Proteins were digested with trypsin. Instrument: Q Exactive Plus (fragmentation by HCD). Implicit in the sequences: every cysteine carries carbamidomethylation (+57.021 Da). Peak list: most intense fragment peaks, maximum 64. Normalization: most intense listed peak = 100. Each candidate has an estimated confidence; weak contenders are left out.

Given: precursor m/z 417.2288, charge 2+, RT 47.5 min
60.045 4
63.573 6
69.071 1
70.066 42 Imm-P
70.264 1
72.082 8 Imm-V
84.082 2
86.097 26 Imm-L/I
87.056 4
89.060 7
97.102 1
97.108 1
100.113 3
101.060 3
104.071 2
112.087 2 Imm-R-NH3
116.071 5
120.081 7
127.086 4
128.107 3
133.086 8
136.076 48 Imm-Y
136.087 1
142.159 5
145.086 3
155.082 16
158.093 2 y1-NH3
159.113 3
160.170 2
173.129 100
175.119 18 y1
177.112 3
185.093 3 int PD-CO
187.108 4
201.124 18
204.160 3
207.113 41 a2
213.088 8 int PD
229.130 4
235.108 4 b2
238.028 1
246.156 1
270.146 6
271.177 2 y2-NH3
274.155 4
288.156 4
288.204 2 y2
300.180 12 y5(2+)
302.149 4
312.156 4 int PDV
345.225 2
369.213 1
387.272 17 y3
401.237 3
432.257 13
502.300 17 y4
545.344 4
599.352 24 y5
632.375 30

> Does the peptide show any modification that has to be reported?
None to report.

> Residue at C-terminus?
Arginine, i.e. R.

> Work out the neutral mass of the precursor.
Neutral mass = 2 × (m/z − 1.00728) = 832.443 Da.

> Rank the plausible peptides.
AYPDVLR
How sure: highly likely, 90%

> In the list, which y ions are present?
y1, y2, y3, y4 and y5.

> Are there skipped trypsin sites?
No, none.